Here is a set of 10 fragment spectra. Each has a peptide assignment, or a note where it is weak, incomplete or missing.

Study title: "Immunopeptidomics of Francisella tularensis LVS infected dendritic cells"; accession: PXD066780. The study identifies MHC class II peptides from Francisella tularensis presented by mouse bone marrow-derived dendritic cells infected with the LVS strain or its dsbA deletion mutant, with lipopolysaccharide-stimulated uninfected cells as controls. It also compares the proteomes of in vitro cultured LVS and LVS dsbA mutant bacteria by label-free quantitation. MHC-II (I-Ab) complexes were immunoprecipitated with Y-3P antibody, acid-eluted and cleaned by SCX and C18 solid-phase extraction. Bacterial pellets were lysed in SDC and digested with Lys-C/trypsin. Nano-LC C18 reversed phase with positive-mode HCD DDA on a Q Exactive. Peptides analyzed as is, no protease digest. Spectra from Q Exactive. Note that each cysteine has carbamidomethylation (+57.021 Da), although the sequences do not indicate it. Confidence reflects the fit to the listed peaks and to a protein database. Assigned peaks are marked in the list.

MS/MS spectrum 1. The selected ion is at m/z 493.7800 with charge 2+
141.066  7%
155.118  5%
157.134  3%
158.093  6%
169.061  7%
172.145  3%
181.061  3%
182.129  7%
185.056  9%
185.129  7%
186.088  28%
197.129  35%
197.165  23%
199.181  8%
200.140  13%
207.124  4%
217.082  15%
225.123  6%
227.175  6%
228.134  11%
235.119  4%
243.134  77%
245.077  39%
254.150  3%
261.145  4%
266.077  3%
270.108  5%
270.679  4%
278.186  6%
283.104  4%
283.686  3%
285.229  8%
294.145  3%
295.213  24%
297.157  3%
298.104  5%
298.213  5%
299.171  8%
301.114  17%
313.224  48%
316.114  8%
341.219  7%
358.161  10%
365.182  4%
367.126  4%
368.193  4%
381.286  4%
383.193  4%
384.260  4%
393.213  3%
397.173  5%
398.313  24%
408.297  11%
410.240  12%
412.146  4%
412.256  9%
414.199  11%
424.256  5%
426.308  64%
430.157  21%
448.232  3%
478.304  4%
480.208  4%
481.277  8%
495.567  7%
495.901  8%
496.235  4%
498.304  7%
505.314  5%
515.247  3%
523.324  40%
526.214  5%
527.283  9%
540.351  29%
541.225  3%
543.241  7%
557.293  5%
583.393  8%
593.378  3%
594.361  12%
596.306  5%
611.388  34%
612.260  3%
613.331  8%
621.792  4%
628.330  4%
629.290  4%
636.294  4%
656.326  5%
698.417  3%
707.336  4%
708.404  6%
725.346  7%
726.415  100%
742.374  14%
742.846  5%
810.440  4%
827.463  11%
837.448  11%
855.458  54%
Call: unidentified
Observed mass: 985.545 Da

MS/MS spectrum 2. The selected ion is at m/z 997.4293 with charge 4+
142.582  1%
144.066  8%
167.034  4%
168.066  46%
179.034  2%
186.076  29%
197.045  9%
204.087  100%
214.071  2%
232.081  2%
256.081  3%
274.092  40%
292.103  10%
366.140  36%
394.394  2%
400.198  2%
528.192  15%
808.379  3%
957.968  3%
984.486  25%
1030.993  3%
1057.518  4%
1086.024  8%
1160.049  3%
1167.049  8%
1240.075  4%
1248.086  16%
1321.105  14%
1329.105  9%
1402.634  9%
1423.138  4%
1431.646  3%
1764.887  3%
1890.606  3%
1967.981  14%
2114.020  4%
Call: no confident match
Observed mass: 3985.688 Da

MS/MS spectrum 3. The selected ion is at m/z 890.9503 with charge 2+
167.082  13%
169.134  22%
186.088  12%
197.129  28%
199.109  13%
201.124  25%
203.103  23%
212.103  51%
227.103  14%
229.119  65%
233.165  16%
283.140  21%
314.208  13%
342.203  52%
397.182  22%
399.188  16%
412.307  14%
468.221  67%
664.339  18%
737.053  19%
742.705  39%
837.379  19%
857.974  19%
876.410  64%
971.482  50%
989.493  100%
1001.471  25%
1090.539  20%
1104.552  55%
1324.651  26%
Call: no reliable match
Observed mass: 1779.886 Da

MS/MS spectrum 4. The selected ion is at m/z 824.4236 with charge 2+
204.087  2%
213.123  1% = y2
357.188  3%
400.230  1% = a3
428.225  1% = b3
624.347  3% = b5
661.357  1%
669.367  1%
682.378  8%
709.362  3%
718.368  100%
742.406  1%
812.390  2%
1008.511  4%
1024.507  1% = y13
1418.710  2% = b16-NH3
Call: IWQPVGAGTSGGAVGPPP - doubtful
Observed mass: 1646.833 Da

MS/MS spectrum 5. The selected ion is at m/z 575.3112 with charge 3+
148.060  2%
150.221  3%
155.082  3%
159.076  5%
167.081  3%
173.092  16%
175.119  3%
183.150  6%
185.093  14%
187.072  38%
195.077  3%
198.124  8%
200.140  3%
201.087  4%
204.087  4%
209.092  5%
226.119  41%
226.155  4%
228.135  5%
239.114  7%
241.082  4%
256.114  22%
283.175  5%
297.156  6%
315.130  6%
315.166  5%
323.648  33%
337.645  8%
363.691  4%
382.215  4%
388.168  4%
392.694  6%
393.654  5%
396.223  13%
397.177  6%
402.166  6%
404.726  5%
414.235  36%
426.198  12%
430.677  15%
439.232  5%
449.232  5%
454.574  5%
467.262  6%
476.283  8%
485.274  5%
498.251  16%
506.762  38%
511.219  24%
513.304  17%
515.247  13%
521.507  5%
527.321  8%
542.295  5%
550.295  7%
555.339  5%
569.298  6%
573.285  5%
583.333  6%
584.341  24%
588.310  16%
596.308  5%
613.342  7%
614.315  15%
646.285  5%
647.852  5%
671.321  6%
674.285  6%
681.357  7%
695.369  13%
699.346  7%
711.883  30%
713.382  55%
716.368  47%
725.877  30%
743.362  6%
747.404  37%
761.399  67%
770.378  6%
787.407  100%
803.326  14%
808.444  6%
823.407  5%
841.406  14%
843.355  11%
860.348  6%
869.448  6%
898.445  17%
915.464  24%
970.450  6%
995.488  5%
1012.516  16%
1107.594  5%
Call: none found
Observed mass: 1722.912 Da

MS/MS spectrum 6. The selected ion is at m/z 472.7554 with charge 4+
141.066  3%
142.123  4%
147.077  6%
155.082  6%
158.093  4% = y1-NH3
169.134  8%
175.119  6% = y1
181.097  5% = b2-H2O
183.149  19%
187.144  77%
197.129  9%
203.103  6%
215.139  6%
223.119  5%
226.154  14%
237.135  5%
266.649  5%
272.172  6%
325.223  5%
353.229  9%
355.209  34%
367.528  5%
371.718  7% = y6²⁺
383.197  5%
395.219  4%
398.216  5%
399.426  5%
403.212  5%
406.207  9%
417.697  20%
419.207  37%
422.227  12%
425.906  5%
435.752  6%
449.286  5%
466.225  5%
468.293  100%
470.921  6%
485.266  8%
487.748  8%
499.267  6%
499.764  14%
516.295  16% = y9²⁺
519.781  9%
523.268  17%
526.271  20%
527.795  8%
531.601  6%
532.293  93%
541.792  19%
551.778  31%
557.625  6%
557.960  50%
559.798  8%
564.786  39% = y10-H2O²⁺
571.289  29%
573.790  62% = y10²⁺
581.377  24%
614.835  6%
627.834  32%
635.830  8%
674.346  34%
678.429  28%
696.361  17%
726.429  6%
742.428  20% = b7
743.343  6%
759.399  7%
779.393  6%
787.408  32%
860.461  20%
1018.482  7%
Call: TPFPSLVDTSTFHLGLR - tentative
Observed mass: 1886.992 Da

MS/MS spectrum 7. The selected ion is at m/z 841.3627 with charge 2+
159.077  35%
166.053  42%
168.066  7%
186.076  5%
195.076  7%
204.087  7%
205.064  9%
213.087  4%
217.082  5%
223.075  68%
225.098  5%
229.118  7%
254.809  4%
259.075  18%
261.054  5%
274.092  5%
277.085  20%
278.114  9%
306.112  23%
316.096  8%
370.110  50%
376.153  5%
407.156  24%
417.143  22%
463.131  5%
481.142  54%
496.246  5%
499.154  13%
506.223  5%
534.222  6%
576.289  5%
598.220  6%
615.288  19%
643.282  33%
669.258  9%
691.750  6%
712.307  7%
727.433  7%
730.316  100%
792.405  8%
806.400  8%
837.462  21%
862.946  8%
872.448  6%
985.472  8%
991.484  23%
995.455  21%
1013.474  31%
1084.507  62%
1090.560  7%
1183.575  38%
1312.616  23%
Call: unknown
Observed mass: 1680.711 Da

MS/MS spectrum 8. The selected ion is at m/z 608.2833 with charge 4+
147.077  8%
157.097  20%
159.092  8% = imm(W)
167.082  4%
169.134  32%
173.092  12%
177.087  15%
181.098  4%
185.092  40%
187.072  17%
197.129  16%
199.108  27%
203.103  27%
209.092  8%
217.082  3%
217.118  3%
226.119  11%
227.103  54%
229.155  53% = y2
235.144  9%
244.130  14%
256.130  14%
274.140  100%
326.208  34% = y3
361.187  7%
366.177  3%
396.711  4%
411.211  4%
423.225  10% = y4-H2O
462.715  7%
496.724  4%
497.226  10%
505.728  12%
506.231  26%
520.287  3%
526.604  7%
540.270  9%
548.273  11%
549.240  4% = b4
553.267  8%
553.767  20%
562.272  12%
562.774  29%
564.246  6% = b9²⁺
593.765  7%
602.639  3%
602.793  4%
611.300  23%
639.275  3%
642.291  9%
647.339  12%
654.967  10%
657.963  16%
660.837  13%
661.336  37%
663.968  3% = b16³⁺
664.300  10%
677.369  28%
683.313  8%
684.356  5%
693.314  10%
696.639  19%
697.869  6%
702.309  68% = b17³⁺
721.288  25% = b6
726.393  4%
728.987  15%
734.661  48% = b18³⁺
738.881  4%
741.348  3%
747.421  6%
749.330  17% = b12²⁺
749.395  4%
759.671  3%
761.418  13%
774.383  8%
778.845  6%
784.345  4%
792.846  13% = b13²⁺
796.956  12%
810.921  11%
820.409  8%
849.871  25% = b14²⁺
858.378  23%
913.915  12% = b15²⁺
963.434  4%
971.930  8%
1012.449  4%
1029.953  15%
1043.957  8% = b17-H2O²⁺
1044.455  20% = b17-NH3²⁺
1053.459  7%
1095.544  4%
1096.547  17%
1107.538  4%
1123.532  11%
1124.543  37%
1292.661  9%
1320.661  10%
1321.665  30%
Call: YNRDGDSYRSPWSNKYDPPL - confident
Molecular formula: C108H152N30O35
Calculated monoisotopic mass: 2429.1036 Da
Precursor error: +0.2 ppm
Explained intensity: 24%
Cleavages seen: 10 of 19
Protein's organism: Mus musculus
Observed mass: 2429.104 Da

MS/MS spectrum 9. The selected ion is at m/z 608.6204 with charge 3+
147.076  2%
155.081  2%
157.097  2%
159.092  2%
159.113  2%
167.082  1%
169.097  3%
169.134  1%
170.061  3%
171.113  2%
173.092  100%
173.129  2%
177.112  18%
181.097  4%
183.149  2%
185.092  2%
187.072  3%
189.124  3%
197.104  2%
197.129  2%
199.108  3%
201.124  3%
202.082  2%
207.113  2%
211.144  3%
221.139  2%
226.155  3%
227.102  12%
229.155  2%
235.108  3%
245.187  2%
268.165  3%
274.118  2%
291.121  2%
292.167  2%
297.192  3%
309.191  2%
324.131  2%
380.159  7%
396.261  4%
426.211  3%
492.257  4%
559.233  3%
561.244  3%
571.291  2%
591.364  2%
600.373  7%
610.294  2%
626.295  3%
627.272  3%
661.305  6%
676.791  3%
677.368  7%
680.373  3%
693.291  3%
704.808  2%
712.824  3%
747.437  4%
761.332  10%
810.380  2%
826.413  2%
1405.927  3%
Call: no reliable match
Observed mass: 1822.839 Da

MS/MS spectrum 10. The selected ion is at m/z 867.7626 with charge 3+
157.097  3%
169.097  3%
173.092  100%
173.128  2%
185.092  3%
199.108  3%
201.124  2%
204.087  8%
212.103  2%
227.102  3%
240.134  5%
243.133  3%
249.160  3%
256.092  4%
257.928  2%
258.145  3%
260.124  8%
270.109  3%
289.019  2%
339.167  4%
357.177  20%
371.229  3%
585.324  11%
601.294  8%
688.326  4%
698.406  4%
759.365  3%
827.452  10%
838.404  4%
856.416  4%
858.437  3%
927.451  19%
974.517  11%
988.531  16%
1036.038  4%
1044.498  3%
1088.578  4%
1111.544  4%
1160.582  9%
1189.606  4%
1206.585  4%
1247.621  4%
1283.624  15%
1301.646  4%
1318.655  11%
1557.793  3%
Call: no peptide assigned
Observed mass: 2600.266 Da